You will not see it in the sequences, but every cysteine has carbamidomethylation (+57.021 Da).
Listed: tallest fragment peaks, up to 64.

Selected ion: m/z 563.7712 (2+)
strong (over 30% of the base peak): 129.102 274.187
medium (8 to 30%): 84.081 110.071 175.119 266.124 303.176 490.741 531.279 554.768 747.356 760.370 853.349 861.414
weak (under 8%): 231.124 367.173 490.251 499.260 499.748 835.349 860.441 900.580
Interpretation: AGHTHYADVR, probability 99%
Molecular formula: C48H71N17O15
Monoisotopic mass: 1125.5316 Da
Mass error: -3.3 ppm
Bonds covered: 5 of 9
Taxon: Pseudomonas putida
Precursor neutral mass: 1125.528 Da
Residues the ladder does not order: A1-G2, H5-D8
Annotation: 274.187 = y2; 110.071 = imm H; 175.119 = y1; 853.349 = b8; 490.741 = y8-H2O^2; 760.370 = y6; 266.124 = b3; 554.768 = prec-H2O^2; 861.414 = y7; 499.748 = y8^2; 367.173 = b4; 835.349 = b8-H2O

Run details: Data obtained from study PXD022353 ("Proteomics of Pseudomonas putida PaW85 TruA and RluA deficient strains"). Source species: Pseudomonas putida KT2440. Cells grown in M9 glucose + casamino acids to mid-log (OD580 ~1.0); whole-cell proteome trypsin digested; label-free LC-MS/MS on Agilent 1200 nanoLC with LTQ Orbitrap XL; MaxQuant/Perseus quantification. Recorded for this sample: strain: PaW85 (KT2440 isogenic); material: whole cells; genotype: wild type; medium: M9 glucose + casamino acids; time: mid-log phase. The peptides result from digestion with trypsin. MS instrument: LTQ Orbitrap XL.